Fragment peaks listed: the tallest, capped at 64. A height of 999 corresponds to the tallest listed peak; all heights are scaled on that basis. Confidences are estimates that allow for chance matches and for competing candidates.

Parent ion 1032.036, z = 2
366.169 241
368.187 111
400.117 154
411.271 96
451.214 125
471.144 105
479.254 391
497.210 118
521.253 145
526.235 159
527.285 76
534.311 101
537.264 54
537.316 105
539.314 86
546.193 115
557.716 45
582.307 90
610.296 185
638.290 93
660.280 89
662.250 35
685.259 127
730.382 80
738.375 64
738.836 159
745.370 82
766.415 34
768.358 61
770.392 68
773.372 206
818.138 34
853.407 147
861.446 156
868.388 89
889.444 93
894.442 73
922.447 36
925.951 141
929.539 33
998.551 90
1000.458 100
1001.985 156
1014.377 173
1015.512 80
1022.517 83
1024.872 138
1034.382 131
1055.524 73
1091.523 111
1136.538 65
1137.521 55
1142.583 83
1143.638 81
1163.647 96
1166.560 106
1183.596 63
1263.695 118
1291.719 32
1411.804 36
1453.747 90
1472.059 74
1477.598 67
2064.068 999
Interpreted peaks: 1143.64 y_10+ | 1453.75 y_12+ | 366.17 b_3+ | 479.25 b_4+ | 610.30 b_5+ | 773.37 b_6+ | 738.84 b_12++
Suggested sequence: LHDLMYFNTLNNIDVIK
Assignment confidence: good
Molecular formula: C94H147N23O27S
Bond coverage: 6 of 16
Neutral mass: 2062.057 Da
Residues the ladder does not order: L1-D3, N8-N12, I13-K17

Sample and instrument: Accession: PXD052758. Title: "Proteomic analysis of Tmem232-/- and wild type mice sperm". The sample under study is from Mus musculus. Sample conditions: material: sperm from caudal epididymis; time: 8 weeks old; multiplexed genotypes: Tmem232 knockout and wild type. For digestion, trypsin was used. Measurements were performed with timsTOF Pro as the instrument. These are deconvoluted peaks, so an ion of higher charge, the precursor included, can appear at its 1+ m/z.